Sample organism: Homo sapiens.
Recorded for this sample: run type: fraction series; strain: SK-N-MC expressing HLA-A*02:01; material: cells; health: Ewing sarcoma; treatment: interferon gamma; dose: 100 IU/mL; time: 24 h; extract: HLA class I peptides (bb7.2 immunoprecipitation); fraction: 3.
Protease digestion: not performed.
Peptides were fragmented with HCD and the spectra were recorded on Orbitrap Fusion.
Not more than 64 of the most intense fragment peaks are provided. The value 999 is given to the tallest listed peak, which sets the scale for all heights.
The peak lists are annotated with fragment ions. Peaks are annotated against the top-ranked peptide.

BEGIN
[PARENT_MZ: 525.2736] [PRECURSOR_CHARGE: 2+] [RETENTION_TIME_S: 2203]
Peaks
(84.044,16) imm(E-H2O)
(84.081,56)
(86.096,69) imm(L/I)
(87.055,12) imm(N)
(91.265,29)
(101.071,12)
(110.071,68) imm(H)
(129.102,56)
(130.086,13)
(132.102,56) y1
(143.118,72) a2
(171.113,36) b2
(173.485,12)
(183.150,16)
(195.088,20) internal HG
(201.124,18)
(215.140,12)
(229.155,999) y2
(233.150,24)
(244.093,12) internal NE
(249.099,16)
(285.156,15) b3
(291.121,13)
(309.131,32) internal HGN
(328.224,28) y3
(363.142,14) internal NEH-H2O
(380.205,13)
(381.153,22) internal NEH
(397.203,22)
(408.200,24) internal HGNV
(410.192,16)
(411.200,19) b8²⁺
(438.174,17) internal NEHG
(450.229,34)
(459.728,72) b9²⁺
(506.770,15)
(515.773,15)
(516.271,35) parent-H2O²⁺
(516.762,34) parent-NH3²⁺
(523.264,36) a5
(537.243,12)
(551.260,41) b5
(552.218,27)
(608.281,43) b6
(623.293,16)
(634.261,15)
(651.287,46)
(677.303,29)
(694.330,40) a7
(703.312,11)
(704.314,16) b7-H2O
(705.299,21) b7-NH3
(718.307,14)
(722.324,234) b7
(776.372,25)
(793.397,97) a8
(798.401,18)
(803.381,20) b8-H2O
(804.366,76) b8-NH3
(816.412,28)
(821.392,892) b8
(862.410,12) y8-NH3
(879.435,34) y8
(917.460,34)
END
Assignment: AVNEHGNVPL [very high, 99%]
Modified residues: none | Molecular formula: C45H72N14O15 | Calculated mass: 1048.5302 Da | Mass error: +2.4 ppm | Matched intensity: 83% | Cleavages seen: 7 of 9 | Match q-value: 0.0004 | Source protein: Scaffold protein ILK (ILK, Q13418) | Organism: Homo sapiens | Precursor neutral mass: 1048.533 Da | Stretches of unproven order: A1-V2, E4-H5